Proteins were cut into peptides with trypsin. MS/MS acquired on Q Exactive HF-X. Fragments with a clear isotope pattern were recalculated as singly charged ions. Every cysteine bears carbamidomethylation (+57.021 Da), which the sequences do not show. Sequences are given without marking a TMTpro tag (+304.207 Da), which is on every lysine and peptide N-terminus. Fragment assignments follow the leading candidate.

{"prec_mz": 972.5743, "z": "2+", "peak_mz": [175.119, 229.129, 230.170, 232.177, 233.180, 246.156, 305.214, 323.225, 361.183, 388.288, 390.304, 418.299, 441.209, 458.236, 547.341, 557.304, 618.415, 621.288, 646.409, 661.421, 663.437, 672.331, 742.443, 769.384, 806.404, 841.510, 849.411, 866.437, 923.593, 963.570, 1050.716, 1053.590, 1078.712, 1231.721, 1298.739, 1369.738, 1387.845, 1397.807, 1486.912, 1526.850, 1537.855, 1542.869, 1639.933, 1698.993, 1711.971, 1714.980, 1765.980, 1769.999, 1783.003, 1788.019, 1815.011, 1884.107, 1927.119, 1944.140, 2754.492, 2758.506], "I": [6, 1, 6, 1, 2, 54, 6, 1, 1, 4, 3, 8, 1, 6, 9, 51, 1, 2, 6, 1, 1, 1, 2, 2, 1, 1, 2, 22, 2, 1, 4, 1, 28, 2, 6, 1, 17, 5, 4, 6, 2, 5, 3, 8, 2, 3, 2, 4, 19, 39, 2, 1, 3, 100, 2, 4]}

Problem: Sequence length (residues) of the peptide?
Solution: 12 amino acid residues.

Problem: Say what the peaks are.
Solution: y1 175.119, y2 246.156, y3 361.183, y4 458.236, y5 557.304, y6 672.331, y7 769.384, y8 866.437, y9 1298.739, y10 1397.807, y11 1526.850, b1 418.299, b2 547.341, b3 646.409, b4 1078.712, b7 1387.845, b8 1486.912, b10 1698.993, y2-NH3 229.129, y4-NH3 441.209, y8-NH3 849.411, a1 390.304, a3 618.415, a4 1050.716, p-H2O^2+ 963.570, p 1944.140, internal PPDVPD 621.288, internal EVK 661.421, internal KPPD 742.443, cleaved tag 305.214

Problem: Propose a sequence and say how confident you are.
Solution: LEVKPPDVPDAR 0.99

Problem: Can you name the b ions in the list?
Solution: b1, b2, b3, b4, b7, b8 and b10.

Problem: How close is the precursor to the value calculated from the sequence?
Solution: We calculate m/z 972.5741, so the error is +0.2 ppm.

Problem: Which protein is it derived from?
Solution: Titin (TTN, A0A9F5I8Y1), residues 8480 to 8491.